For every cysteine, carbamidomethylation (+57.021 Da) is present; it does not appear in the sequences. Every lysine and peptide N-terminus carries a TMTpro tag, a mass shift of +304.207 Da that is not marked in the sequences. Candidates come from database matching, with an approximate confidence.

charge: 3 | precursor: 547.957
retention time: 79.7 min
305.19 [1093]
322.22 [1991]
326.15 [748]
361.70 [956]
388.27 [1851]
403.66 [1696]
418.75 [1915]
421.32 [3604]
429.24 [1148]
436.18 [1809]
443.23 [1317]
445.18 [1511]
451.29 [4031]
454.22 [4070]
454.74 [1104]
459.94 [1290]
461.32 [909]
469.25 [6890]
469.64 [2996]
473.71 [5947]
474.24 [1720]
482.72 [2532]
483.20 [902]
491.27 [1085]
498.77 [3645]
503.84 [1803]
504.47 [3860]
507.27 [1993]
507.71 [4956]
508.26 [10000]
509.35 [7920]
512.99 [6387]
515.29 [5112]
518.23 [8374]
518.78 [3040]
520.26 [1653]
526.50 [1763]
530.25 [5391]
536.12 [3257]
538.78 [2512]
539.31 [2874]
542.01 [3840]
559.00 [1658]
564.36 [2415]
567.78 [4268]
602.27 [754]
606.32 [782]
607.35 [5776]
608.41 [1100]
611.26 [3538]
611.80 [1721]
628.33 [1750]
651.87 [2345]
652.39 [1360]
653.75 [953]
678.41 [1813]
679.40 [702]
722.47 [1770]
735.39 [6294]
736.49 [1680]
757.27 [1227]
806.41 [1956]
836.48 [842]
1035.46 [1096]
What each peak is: 322.22 y2, 421.32 y3, 508.26 y4, 607.35 y5, 678.41 y6, 836.48 y8, 418.75 y8++, 454.22 y9++, 491.27 b1, 606.32 b2, 806.41 b4, 482.72 b6++, 1035.46 b7, 518.23 b7++, 567.78 b8++, 611.26 b9++, 305.19 y2-NH3, 473.71 b6-H2O++, 559.00 b8-H2O++, 602.27 b9-H2O++, 651.87 b10-H2O++, 735.39 y7 or b3, 542.01 parent-H2O+++, 608.41 y5 13C, 679.40 y6 13C
Peptide matches: {"WDEATGAVSVFR": "confident"}
PTMs: only the fixed ones; Calculated monoisotopic mass: 1640.8483 Da; Matched intensity: 44%; Bonds covered: 9 of 11; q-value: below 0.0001; Source protein: Gluconolactonase (KY5_7883c, A0A291QMF2); Position in protein: 64-75; Protein's organism: Streptomyces formicae

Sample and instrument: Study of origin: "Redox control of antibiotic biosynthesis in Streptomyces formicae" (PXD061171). In terms of species, the sample is from Streptomyces formicae. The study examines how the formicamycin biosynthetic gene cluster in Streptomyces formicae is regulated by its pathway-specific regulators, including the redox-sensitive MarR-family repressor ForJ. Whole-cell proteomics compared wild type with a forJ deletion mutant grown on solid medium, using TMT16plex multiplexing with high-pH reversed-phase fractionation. Sample details: material: whole-cell biomass; medium: SFM agar; time: 5 days growth. The digest was prepared with trypsin. Instrument = Orbitrap Eclipse; fragmentation = CID. Fragments were measured at unit resolution, so match them within 0.5 m/z.